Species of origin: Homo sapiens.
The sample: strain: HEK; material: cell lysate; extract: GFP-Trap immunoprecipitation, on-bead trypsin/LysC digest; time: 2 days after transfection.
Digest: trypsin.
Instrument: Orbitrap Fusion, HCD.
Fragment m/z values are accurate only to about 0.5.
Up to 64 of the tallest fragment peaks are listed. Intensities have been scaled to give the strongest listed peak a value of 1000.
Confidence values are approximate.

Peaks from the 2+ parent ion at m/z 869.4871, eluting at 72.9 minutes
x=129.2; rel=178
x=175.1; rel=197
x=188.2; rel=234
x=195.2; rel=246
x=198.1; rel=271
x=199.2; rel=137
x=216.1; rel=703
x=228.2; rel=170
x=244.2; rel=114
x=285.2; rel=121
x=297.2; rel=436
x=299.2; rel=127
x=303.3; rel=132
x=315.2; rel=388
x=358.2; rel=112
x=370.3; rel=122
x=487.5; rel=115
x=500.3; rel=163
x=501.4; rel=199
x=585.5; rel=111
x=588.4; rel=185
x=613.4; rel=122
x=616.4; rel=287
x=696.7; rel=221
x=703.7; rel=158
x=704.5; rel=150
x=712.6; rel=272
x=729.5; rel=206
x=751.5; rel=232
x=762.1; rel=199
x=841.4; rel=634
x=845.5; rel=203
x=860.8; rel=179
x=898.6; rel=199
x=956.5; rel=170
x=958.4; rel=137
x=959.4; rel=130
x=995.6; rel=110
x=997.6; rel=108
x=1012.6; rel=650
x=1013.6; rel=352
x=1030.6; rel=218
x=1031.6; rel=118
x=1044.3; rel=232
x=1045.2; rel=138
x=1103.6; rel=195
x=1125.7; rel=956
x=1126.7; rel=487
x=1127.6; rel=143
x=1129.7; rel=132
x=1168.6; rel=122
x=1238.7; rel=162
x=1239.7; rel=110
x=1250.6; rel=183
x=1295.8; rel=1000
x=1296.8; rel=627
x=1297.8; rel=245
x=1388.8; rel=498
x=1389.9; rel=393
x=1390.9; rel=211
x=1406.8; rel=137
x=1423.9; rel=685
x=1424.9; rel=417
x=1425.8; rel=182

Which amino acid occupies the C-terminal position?
Residue: lysine (K).

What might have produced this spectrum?
1. NTVQGIINFYTALRK (0.99)

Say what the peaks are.
y_2 = 303.3, y_4 = 487.5, y_5 = 588.4, y_6 = 751.5, y_7 = 898.6, y_8 = 1012.6, y_9 = 1125.7, y_10 = 1238.7, y_11 = 1295.8, y_12 = 1423.9, y_12^2+ = 712.6, y_13^2+ = 762.1, b_2 = 216.1, b_3 = 315.2, b_5 = 500.3, b_6 = 613.4, y_1-H2O = 129.2, y_2-H2O = 285.2, y_8-NH3 = 995.6, y_12-NH3 = 1406.8, b_2-H2O = 198.1, b_3-H2O = 297.2, a_2 = 188.2, precursor-H2O^2+ = 860.8, y_8 isotope = 1013.6, y_9 isotope = 1126.7, y_10 isotope = 1239.7, y_11 isotope = 1296.8, y_12 isotope = 1424.9

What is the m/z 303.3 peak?
The annotation at m/z 303.3 is y_2, which stands for the last 2 residues (RK), charge 1+.

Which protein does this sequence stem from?
Midasin (MDN1, Q9NU22), residues 932 to 946.